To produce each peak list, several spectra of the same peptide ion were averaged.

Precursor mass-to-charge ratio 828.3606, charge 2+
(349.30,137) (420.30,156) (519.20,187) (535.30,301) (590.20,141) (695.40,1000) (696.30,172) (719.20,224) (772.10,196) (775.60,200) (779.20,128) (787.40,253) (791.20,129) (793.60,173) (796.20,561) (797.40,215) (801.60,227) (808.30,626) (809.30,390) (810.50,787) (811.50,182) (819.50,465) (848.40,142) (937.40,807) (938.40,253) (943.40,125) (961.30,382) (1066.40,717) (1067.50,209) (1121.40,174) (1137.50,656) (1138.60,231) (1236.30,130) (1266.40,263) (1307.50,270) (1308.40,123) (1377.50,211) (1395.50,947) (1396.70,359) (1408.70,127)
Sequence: IM[+15.9949]EEAEELC[+57.0215]DATTK (confidence 0.99)
Modified residues: oxidation on M2 and carbamidomethylation on C9 | Share of listed intensity explained: 79% | Bond coverage: 12 of 13 | Protein: Histidine biosynthesis bifunctional protein his7 (his7, O59667) | Location: 337-350
What each peak is: y3 at 349.30 | y4 at 420.30 | b4 at 519.20 | y5 at 535.30 | b5 at 590.20 | y6 at 695.40 | y6 isotope at 696.30 | b6 at 719.20 | y13++ at 772.10 | y7-NH3 at 791.20 | y7 at 808.30 | y7 isotope at 809.30 | precursor-H2O++ at 819.50 | b7 at 848.40 | y8 at 937.40 | y8 isotope at 938.40 | b8-H2O at 943.40 | b8 at 961.30 | y9 at 1066.40 | y9 isotope at 1067.50 | b9 at 1121.40 | y10 at 1137.50 | y10 isotope at 1138.60 | b10 at 1236.30 | y11 at 1266.40 | b11 at 1307.50 | b11 isotope at 1308.40 | y12-H2O at 1377.50 | y12 at 1395.50 | y12 isotope at 1396.70 | b12 at 1408.70

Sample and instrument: Sample: Schizosaccharomyces pombe. Spectra were acquired by CID fragmentation. Fragments were measured at unit resolution, so match them within 0.5 m/z.